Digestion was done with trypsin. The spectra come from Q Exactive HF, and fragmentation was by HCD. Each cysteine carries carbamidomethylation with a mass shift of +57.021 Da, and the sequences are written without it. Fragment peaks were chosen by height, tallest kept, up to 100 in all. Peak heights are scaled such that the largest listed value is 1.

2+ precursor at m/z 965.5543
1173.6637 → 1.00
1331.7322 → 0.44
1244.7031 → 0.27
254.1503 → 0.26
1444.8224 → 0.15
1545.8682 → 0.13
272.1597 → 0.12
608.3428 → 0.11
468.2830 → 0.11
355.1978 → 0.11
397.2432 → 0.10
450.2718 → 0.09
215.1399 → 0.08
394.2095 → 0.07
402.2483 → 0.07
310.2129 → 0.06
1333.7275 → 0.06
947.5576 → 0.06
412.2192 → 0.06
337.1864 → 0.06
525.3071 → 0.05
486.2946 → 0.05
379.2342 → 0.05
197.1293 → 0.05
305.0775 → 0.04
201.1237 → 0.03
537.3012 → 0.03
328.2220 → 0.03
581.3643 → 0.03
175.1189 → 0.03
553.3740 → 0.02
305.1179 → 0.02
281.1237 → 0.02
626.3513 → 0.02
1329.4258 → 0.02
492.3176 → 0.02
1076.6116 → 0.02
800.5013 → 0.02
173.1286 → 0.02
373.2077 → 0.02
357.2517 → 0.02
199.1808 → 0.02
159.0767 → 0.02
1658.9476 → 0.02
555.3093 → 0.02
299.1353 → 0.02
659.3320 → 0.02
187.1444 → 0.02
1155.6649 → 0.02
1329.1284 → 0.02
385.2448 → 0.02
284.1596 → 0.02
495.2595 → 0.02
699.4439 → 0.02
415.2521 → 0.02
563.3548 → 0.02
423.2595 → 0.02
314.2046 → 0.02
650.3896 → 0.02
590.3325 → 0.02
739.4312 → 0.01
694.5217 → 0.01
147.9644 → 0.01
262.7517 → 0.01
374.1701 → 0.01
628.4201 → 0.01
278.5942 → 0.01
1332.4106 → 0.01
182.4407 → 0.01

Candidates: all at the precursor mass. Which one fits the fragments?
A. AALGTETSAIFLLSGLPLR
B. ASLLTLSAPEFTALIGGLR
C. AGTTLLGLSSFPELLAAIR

Pick B, ASLLTLSAPEFTALIGGLR. Looking at matched b and y ions, we get 2 for A, 15 for B and 1 for C.

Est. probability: 0.99
Assignments: 159.08 -> b2, 173.13 -> internal SL-CO, 175.12 -> y1, 187.14 -> internal LT-CO, 197.13 -> internal LT-H2O, 201.12 -> internal SL, 215.14 -> internal LT, 254.15 -> b3-H2O, 272.16 -> b3, 310.21 -> internal LLT-H2O, 328.22 -> internal LLT, 357.25 -> a4, 373.21 -> internal TLSA, 374.17 -> internal PEF, 385.24 -> b4, 402.25 -> y4, 468.28 -> b5-H2O, 486.29 -> b5, 581.36 -> b6-H2O, 628.42 -> y6, 739.43 -> b8-H2O, 800.50 -> y8, 1076.61 -> y10, 1155.66 -> y11-H2O, 1173.66 -> y11, 1244.70 -> y12, 1331.73 -> y13, 1444.82 -> y14, 1545.87 -> y15, 1658.95 -> y16